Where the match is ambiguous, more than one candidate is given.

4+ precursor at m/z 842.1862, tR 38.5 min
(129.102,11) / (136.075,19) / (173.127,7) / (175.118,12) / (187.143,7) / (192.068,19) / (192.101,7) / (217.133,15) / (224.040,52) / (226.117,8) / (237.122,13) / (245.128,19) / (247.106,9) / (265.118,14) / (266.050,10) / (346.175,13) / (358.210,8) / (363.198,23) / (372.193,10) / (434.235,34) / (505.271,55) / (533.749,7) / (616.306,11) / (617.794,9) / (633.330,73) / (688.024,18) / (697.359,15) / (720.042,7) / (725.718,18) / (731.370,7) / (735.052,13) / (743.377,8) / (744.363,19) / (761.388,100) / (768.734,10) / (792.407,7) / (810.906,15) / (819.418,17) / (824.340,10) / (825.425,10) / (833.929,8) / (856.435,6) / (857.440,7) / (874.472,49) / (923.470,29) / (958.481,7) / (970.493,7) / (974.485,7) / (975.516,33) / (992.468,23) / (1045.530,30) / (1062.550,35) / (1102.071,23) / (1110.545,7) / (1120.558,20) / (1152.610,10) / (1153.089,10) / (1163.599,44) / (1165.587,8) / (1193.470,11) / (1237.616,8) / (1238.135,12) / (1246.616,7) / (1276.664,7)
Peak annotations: 175.118: y_1 +R | 363.198: y_3 +ST | 434.235: y_4 +A | 505.271: y_5 +A | 633.330: y_6 +Q | 761.388: y_7 +Q | 874.472: y_8 +L | 975.516: y_9 +T | 1062.550: y_10 +S | 1163.599: y_11 +T | 265.118: b_2 +YT | 992.468: b_8 | 1120.558: b_9 +K | 810.906: b_14^2 | 923.470: b_17^2 +PGA | 1045.530: b_19^2 +PF | 697.359: b_19^3 | 1102.071: b_20^2 +I | 735.052: b_20^3 | 768.734: b_21^3 +T | 616.306: y_6-NH3 | 743.377: y_7-H2O | 744.363: y_7-NH3 | 372.193: y_7-H2O^2 | 857.440: y_8-NH3 | 247.106: b_2-H2O | 346.175: b_3-H2O | 731.370: b_6-NH3 | 237.122: a_2 | 217.133: internal PF-CO | 226.117: internal PGA | 245.128: internal PF | 358.210: internal PFI | 136.075: Y immonium
Candidate peptides:
1. YTVLDREDKPTSSKPGAPFITSTLQQAASTR - 99%
Mass error: -3.1 ppm
Share of listed intensity explained: 71%
Bond coverage: 16 of 30
Neutral mass: 3364.716 Da
Residues whose order the peaks leave open: Y1-T2, V3-D8, P10-K14, P15-A17, P18-F19, S29-T30

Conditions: The protease used was trypsin. Source instrument: Q Exactive HF.